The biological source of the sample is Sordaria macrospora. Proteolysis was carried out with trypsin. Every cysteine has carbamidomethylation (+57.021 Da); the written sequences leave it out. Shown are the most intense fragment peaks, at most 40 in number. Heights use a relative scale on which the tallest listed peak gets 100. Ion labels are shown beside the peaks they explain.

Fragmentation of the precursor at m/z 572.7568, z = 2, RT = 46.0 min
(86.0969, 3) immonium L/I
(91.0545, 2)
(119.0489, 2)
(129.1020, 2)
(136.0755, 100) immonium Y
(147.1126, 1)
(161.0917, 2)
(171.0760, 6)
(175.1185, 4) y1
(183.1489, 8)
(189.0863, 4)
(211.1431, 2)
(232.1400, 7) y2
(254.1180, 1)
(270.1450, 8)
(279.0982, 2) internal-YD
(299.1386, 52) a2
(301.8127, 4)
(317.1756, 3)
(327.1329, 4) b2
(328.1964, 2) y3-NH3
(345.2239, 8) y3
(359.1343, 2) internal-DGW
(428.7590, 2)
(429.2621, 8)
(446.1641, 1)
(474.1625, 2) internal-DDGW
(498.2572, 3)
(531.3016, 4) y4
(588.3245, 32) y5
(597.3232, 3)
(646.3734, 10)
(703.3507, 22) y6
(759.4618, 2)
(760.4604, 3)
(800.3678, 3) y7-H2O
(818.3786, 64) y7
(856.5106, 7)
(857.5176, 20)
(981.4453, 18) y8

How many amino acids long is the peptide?
Number of residues: 9.

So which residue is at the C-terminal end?
Arginine [R].

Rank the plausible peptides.
YYDDGWLGR
Estimated confidence: 0.99

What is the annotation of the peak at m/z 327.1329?
The peak at m/z 327.1329 is the ion b2, which here means the first 2 residues (YY), charge 1+.